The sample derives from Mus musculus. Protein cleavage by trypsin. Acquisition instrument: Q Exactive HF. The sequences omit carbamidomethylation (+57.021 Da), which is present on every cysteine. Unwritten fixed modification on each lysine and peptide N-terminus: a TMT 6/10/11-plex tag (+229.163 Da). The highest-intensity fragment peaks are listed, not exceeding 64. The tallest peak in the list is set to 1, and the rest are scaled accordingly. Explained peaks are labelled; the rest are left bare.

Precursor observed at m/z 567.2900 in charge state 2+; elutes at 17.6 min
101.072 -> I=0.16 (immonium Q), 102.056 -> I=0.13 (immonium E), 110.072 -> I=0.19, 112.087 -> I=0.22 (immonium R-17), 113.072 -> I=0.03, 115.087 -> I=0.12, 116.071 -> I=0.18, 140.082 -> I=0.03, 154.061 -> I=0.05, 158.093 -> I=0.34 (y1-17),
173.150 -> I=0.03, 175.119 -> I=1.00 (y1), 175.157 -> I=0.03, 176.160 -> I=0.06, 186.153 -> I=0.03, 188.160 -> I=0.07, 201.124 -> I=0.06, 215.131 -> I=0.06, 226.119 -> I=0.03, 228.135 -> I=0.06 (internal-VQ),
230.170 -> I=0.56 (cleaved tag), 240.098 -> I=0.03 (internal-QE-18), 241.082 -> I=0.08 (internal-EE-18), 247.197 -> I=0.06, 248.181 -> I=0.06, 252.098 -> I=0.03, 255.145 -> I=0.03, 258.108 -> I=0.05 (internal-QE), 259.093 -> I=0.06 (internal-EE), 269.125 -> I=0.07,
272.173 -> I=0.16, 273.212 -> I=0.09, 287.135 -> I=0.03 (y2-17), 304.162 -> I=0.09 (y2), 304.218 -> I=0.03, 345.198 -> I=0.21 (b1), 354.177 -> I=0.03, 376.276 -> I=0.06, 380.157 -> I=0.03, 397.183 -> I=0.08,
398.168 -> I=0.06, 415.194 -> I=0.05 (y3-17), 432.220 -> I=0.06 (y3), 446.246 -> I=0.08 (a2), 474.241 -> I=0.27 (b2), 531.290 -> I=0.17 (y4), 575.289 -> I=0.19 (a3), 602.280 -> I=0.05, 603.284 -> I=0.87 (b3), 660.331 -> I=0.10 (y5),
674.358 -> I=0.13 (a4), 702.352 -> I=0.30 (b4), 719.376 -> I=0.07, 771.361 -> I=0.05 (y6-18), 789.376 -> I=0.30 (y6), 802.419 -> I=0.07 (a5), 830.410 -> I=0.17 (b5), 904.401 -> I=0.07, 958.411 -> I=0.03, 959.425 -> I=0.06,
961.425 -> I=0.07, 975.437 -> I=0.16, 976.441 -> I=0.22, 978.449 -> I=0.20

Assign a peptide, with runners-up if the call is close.
DEEVQER (prob. 0.99)

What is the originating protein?
Decapping and exoribonuclease protein (Dxo, O70348), residues 96 to 102.